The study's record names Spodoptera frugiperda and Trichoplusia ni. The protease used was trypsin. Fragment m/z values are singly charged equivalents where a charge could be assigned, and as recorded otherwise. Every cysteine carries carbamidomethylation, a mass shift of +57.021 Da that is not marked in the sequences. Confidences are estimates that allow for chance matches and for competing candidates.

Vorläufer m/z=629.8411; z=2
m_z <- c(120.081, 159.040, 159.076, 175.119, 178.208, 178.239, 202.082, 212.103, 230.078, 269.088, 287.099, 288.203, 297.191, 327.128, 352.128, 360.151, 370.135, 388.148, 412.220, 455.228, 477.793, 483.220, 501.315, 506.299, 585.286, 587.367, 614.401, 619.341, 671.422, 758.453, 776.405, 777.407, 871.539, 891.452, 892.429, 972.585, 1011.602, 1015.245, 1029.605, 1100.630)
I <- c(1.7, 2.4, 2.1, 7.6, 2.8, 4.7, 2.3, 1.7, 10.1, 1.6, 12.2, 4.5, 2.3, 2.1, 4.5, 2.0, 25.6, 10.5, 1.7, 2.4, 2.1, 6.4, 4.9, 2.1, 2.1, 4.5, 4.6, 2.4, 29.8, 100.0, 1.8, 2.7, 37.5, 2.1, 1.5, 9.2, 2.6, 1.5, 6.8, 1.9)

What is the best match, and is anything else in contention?
[+43.0058]-DAGTISGLNVLR
Confidence in the match: fairly high

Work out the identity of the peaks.
175.119 (y1) | 288.203 (y2) | 501.315 (y4) | 614.401 (y5) | 671.422 (y6) | 758.453 (y7) | 871.539 (y8) | 972.585 (y9) | 1029.605 (y10) | 159.040 (b1) | 230.078 (b2) | 287.099 (b3) | 388.148 (b4) | 477.793 (y9-H2O++) | 1011.602 (y10-H2O) | 506.299 (y10-H2O++) | 269.088 (b3-H2O) | 370.135 (b4-H2O) | 483.220 (b5-H2O) | 202.082 (a2) | 360.151 (a4) | 159.076 (int GT)

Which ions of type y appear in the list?
y1, y2, y4, y5, y6, y7, y8, y9 and y10.